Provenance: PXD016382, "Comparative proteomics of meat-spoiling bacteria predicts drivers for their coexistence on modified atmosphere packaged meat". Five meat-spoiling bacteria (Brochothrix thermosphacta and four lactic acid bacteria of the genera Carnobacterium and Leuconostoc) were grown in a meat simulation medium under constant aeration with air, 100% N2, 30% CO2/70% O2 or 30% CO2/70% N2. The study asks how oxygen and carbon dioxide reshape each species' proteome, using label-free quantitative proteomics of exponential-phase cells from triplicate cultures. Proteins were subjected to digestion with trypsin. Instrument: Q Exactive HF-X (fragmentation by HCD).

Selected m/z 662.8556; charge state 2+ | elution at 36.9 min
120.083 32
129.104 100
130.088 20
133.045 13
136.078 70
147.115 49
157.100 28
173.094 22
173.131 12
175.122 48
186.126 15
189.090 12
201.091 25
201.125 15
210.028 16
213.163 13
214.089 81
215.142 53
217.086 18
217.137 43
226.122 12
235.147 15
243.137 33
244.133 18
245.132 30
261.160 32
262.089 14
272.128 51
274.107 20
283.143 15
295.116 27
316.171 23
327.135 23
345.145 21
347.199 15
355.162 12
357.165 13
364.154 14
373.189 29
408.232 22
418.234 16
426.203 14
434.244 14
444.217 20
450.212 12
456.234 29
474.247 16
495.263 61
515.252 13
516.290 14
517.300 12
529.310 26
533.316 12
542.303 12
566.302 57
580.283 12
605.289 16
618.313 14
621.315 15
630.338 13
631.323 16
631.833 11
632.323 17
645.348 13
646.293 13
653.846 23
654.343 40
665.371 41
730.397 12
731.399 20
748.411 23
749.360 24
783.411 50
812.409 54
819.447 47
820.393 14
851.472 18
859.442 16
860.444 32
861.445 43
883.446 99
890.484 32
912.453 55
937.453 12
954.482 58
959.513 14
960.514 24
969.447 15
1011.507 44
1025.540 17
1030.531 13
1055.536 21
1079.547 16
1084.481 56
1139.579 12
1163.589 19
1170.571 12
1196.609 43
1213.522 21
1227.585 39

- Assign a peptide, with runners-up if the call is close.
  KGNLESYVTSAR (confidence 99%)

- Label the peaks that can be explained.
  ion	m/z
y1	175.122
y4	434.244
y5	533.316
y7	783.411
y8	912.453
y9	1025.540
y10	1139.579
y11	1196.609
b2	186.126
b5	542.303
b10	1079.547
y3-NH3	316.171
y5-NH3	516.290
b3-NH3	283.143
parent-H2O^2	653.846
parent-NH3^2	654.343
Y immonium	136.078
Further peaks fit a co-eluting peptide: IEDGYMEAAAEK (2+), giving y1 147.115, b2 243.137, y3 347.199, y4 418.234, y7 749.360, y9 969.447, y10 1084.481, y11 1213.522